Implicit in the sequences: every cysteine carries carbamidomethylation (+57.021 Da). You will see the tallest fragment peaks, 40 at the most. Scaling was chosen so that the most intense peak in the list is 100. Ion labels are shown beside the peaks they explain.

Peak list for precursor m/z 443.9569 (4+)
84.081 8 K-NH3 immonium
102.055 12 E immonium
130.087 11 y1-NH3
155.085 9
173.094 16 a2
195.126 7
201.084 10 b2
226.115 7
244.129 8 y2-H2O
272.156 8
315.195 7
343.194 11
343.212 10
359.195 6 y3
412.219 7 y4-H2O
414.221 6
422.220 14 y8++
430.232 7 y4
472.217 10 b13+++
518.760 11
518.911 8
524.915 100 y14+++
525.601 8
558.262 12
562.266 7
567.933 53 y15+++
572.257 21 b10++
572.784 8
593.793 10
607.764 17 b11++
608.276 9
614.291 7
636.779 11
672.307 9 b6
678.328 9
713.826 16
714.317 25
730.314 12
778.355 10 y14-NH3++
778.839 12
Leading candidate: AEGEREEEGRAEAPDK (0.99)
PTMs: none
Monoisotopic mass: 1771.7973 Da
Error: +0.7 ppm
Share of listed intensity explained: 58%
Backbone bonds with an ion: 8 of 15
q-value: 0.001
Protein: Microtubule-associated protein 1A (MAP1A, P78559)
Protein positions: 1912-1927
Organism: Homo sapiens
Measured neutral mass: 1771.798 Da
Residues whose order the peaks leave open: G3-E6, G9-R10, P14-K16

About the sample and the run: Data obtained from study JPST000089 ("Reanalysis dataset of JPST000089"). The origin of the sample is Homo sapiens. Recorded for this sample: strain: TIG-120; material: dermal fibroblast cells. Cleaved with trypsin. Spectra from TripleTOF 5600.